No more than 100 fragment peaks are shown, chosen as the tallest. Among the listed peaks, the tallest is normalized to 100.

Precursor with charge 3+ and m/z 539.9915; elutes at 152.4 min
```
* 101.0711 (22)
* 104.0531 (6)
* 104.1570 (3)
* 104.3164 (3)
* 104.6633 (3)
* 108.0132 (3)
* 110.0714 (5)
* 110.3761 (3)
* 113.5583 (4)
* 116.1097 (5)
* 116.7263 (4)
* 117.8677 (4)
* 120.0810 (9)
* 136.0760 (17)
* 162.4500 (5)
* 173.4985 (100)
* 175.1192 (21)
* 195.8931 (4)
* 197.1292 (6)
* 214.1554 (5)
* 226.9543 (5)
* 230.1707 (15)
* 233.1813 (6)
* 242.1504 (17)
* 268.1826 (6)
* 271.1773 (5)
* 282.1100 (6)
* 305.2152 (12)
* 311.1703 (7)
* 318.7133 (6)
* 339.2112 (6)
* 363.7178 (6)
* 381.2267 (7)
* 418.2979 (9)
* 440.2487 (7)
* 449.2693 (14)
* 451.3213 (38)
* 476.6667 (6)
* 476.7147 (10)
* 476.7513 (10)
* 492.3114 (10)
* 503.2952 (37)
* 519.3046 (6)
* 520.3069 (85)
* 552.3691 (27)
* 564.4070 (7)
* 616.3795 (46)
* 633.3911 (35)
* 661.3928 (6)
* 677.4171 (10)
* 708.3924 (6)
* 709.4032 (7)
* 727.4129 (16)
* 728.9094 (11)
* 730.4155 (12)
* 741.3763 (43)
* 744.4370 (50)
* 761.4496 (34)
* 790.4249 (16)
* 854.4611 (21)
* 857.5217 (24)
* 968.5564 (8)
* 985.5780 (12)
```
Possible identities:
1) (tmtpro)-GSALQLQLSQLR [99%]
Mods: a TMTpro tag on the N-terminus
Molecular formula: C64[13C]7H125N19[15N]2O21
Theoretical neutral mass: 1616.9534 Da
Mass error: -0.5 ppm
Intensity explained: 48%
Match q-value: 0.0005
Stretches of unproven order: G1-S2, S9-L11
Explained peaks:
  101.0711 imm. Q
  175.1192 y1
  214.1554 internal-LQ-CO
  242.1504 internal-LQ
  271.1773 y2-NH3
  305.2152 cleaved tag
  363.7178 y6-H2O 2+
  449.2693 b2
  492.3114 a3
  503.2952 y4
  520.3069 b3
  616.3795 y5
  633.3911 b4
  727.4129 y6-NH3
  744.4370 y6
  761.4496 b5
  857.5217 y7
  968.5564 y8-NH3
  985.5780 y8

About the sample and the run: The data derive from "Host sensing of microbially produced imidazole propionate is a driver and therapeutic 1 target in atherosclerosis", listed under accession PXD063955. Derived from Mus musculus. Cleavage enzyme: trypsin. Fragmentation by HCD; spectra measured on Orbitrap Fusion.